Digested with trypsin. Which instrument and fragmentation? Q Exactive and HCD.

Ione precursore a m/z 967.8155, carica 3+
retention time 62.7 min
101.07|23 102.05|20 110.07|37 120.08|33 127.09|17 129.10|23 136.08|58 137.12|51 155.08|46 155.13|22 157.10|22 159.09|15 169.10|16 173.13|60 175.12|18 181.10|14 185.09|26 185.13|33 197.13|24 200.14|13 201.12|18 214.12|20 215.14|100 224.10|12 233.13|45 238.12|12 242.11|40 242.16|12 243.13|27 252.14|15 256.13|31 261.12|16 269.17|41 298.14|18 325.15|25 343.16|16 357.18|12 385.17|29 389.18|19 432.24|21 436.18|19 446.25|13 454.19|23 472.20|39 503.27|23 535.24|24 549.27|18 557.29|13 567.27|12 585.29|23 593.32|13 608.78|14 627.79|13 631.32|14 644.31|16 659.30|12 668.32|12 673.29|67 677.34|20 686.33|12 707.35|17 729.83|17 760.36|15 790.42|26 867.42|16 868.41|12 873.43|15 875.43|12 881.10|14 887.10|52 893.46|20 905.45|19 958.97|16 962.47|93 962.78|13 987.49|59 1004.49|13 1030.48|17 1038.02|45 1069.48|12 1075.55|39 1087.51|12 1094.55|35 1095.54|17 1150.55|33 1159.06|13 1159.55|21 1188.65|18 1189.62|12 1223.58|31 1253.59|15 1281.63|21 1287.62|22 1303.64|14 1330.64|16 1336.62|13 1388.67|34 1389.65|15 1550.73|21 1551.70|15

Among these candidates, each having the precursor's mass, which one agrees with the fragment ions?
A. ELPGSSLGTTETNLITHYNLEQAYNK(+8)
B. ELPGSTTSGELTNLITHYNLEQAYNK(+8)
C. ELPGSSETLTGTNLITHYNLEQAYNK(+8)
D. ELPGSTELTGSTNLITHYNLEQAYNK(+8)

The answer is D, ELPGSTELTGSTNLITHYNLEQAYNK(+8).

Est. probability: 0.99
Peak assignments:
| m/z | ion |
|---|---|
| 155.13 | y1 +K(+8) |
| 269.17 | y2 +N |
| 432.24 | y3 +Y |
| 503.27 | y4 +A |
| 252.14 | y4²⁺ |
| 631.32 | y5 +Q |
| 760.36 | y6 +E |
| 987.49 | y8 +NL |
| 1150.55 | y9 +Y |
| 644.31 | y10²⁺ +H |
| 1388.67 | y11 +T |
| 958.97 | y16²⁺ |
| 1038.02 | y18²⁺ +TG |
| 1094.55 | y19²⁺ +L |
| 1159.06 | y20²⁺ +E |
| 1281.63 | y23²⁺ +GST |
| 887.10 | y24³⁺ +P |
| 243.13 | b2 +EL |
| 585.29 | b6 |
| 1287.62 | b13 |
| 137.12 | y1-H2O |
| 686.33 | y11-NH3²⁺ |
| 567.27 | b6-H2O |
| 102.05 | a1 |
| 215.14 | a2 |
| 557.29 | a6 |
| 224.10 | internal-PGS-H2O |
| 242.11 | internal-PGS |
| 343.16 | internal-PGST |
| 357.18 | internal-NLE |
| 472.20 | internal-PGSTE |
| 101.07 | Imm-Q |
| 110.07 | Imm-H |
| 136.08 | Imm-Y |
| 1159.55 | y20²⁺ iso1 |